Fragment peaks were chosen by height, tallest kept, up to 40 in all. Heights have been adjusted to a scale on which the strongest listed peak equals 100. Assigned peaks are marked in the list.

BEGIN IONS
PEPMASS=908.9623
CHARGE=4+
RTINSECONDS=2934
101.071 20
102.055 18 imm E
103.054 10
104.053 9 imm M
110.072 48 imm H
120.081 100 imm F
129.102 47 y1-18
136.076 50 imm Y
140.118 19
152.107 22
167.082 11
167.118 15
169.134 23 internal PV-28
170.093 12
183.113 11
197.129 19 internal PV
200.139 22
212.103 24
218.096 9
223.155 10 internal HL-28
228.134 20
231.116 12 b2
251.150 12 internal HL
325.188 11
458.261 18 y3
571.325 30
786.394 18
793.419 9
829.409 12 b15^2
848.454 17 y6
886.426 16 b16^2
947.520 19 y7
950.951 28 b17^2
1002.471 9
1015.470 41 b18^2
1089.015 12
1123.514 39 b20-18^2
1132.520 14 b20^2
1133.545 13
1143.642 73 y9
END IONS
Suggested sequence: VMVTSHLGRPTEGEYNEEFSLLPVVNYLK(+68.03)DK
Reliability: 90%
PTMs: crotonylation on K29; Formula: C164H254N40O51S; Precursor mass error: -0.9 ppm; Intensity explained: 68%; Bond coverage: 10 of 30; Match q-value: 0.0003; Organism: Escherichia coli; Stretches of unproven order: V1-M2, V3-Y15, F19-S20, P23-V24, N26-L28, K29-K31

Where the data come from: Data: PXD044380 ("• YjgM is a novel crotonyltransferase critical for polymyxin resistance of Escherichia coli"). Species of origin: Escherichia coli. Recorded for this sample: material: whole-cell protein; genotype: wild type; extract: crotonyl-lysine peptide enrichment. Cleaved with trypsin. Acquired on Q Exactive with HCD.